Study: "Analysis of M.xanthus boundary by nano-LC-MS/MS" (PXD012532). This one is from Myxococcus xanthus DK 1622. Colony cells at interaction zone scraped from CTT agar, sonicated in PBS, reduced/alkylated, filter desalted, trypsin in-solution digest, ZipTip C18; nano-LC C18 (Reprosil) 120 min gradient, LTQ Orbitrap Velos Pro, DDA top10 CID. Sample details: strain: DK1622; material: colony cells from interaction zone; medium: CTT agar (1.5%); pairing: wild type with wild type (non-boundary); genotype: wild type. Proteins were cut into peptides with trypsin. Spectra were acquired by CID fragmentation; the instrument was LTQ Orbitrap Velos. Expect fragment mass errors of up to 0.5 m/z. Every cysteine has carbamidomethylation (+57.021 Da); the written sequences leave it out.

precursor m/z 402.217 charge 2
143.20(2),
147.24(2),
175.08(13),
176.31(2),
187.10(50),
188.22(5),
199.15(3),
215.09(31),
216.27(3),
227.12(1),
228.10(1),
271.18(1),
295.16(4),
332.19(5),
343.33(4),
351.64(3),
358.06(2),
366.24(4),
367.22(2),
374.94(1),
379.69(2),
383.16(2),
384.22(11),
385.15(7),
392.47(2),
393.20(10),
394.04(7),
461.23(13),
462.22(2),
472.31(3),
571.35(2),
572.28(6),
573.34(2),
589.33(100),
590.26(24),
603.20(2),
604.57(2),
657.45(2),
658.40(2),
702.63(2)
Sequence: TLQEGQK
P(correct): 0.99
Modified residues: none; Calculated mass: 802.4185 Da; Share of listed intensity explained: 75%; Bond coverage: 4 of 6; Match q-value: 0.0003; Observed mass: 802.419 Da; Order taken from the database: T1-L2, G5-Q6
Assignments: {"187.10": "a2", "215.09": "b2", "295.16": "y5++", "332.19": "y3", "343.33": "b3", "393.20": "prec-H2O++", "461.23": "y4", "462.22": "y4 M+1", "472.31": "b4", "571.35": "y5-H2O", "572.28": "y5-NH3", "573.34": "y5-NH3 M+1", "589.33": "y5", "590.26": "y5 M+1", "657.45": "b6"}